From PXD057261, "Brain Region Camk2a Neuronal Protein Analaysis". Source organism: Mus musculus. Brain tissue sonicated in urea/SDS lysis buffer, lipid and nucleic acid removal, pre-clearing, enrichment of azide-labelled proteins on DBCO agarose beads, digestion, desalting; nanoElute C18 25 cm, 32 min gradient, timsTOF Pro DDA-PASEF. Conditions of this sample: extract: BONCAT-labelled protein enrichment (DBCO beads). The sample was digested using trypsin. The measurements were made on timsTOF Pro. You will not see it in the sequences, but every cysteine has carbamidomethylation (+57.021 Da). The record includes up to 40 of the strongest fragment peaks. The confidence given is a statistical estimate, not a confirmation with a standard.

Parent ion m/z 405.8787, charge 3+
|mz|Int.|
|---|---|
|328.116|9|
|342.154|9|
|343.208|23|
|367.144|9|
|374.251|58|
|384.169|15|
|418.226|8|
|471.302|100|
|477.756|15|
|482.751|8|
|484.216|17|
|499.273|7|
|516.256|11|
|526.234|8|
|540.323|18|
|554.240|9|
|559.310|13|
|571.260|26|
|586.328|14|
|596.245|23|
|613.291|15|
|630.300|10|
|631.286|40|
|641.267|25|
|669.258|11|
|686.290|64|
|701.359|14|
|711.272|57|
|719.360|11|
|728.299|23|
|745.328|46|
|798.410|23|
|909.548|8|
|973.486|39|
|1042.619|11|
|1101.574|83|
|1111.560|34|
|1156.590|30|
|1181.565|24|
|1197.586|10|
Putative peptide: NFRPDDPARK, 99%
Modified residues: none
Calculated mass: 1214.6156 Da
Error: -1.1 ppm
Explained intensity: 44%
Source protein: Dynamin-1 (Dnm1, P39053)
Position in protein: 316-325
Stretches of unproven order: A8-K10
Peak annotations:
- y(4), 471.302
- y(9), 1101.574
- y(3), 374.251
- b(6), 745.328
- y(7), 798.410
- b(6)-NH3, 728.299
- internal RPDD, 484.216
- y(8)++, 477.756
- y(5), 586.328
- y(6), 701.359
- internal FRPD, 516.256
- b(5), 630.300
- internal PDD, 328.116
- b(3), 418.226